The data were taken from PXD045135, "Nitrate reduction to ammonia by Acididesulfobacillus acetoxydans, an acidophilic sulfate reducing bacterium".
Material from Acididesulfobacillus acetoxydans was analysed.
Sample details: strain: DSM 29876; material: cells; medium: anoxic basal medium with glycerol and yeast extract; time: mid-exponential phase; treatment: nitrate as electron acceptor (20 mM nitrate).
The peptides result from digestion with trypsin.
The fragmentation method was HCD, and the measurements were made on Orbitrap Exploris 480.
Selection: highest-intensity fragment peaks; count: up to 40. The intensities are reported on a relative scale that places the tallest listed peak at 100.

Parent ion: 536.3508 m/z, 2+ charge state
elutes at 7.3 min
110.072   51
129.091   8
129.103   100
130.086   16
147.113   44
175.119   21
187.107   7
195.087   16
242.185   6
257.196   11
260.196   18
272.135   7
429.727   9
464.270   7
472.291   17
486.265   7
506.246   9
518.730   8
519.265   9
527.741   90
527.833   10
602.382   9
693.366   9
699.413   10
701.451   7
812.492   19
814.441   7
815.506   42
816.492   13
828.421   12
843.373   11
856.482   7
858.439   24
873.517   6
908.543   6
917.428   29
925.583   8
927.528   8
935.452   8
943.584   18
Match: KKNVGTALLK [99%]
Modifications: none
Precursor mass error: +5.5 ppm
Explained intensity: 45%
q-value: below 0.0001
From protein: Mosc domain protein (DEACI_0604, A0A8S0VWD2)
Measured neutral mass: 1070.687 Da
Interpreted peaks:
| m/z | ion |
|---|---|
| 129.103 | y1-H2O |
| 130.086 | y1-NH3 |
| 147.113 | y1 |
| 242.185 | y2-H2O |
| 257.196 | b2 |
| 260.196 | y2 |
| 527.833 | parent-NH3^2 |
| 602.382 | y6 |
| 699.413 | b7 |
| 701.451 | y7 |
| 812.492 | b8 |
| 815.506 | y8 |
| 908.543 | b9-NH3 |
| 925.583 | b9 |
| 943.584 | y9 |